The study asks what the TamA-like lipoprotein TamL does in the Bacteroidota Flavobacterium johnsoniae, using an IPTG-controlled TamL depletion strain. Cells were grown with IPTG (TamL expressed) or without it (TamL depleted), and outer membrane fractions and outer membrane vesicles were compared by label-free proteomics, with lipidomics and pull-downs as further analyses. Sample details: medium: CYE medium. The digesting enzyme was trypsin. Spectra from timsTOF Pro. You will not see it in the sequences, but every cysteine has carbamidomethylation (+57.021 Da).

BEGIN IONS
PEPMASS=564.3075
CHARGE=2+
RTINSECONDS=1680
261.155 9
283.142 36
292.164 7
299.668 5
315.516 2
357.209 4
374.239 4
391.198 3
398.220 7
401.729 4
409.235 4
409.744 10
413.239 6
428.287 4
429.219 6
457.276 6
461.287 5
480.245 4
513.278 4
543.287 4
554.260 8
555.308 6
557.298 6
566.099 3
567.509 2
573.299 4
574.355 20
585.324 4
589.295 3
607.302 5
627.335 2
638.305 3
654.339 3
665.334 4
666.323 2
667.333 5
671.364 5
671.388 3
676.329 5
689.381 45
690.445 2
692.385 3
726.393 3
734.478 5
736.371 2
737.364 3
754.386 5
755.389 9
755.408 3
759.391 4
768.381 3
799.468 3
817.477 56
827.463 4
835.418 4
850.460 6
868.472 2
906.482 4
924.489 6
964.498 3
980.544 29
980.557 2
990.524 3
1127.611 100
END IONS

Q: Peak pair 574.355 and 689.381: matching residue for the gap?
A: The observed gap, 115.026, agrees with the residue mass of aspartate (D), 115.027.

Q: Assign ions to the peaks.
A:
ion	m/z
y3	261.155
a2	283.142
YK internal	292.164
y4-17	357.209
y4	374.239
y5-18	457.276
b4	554.260
precursor-18^2+	555.308
y6	574.355
y7	689.381
b6-18	736.371
y8-18	799.468
y8	817.477
b8	924.489
y9	980.544
precursor	1127.611

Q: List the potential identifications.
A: FYKDVTIGGK (prob. 0.99)

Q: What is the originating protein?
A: DUF2911 domain-containing protein (SAMN05444388_11275, A0A1M5TY20), residues 92 to 101.

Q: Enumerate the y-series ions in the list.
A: y3, y4, y6, y7, y8 and y9.

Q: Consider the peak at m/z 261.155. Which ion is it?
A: The peak at m/z 261.155 belongs to y3, i.e. the last 3 residues (GGK), charge 1+.

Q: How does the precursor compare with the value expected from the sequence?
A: -1.6 ppm, based on a calculated m/z of 564.3084.